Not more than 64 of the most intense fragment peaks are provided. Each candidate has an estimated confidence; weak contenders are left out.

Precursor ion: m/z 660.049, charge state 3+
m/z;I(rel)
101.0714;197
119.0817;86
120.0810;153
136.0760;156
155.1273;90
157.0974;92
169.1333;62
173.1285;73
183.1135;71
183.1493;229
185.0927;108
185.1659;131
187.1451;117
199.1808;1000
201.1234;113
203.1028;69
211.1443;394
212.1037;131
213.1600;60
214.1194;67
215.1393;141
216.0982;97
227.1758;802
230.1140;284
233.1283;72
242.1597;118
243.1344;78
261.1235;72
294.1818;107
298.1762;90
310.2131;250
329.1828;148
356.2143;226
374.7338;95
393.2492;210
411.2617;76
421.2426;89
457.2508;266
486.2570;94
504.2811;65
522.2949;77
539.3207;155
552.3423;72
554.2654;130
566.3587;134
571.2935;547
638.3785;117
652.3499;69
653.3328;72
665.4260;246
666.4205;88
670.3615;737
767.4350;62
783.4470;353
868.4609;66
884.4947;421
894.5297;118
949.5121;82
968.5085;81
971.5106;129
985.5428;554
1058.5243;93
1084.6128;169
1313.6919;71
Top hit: LLEPLVTQVTTLVNTNSK[Label:13C(6)15N(2)]
Probability: 0.99
Not ruled out: none close
PTMs: a heavy SILAC label on K18
Chemical formula: C81[13C]6H152N20[15N]2O29
Share of listed intensity explained: 78%
Bonds covered: 12 of 17
Organism: Homo sapiens
Neutral mass: 1977.125 Da
Order not fixed by the main ion series: E3-L5, T7-Q8, T15-N16
Ions assigned:
- 101.0714: imm Q
- 155.1273: y1
- 173.1285: internal VT-CO
- 183.1135: internal VT-H2O
- 183.1493: internal PL-CO
- 185.0927: internal TT-H2O
- 185.1659: internal LV-CO
- 187.1451: internal TL-CO
- 199.1808: a2
- 201.1234: internal VT
- 203.1028: internal TT
- 211.1443: internal PL
- 212.1037: internal TQ-H2O
- 213.1600: internal LV
- 214.1194: internal VN
- 215.1393: internal TL
- 216.0982: internal NT
- 227.1758: b2
- 230.1140: internal TQ
- 242.1597: y2
- 243.1344: internal LE
- 310.2131: internal PLV
- 329.1828: internal VTQ
- 411.2617: internal PLVT
- 457.2508: y4
- 539.3207: internal PLVTQ
- 554.2654: y5-NH3
- 566.3587: b5
- 571.2935: y5
- 652.3499: y6-H2O
- 653.3328: y6-NH3
- 665.4260: b6
- 670.3615: y6
- 783.4470: y7
- 884.4947: y8
- 894.5297: b8
- 968.5085: y9-NH3
- 985.5428: y9
- 1084.6128: y10

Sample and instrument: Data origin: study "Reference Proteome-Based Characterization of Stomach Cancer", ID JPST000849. Derived from Homo sapiens. Experimental condition: strain: SNU-1; material: cells; health: stomach cancer; fraction: fraction 7. Protein digestion was performed with trypsin. The instrument in this experiment was Q Exactive; ions were fragmented by HCD.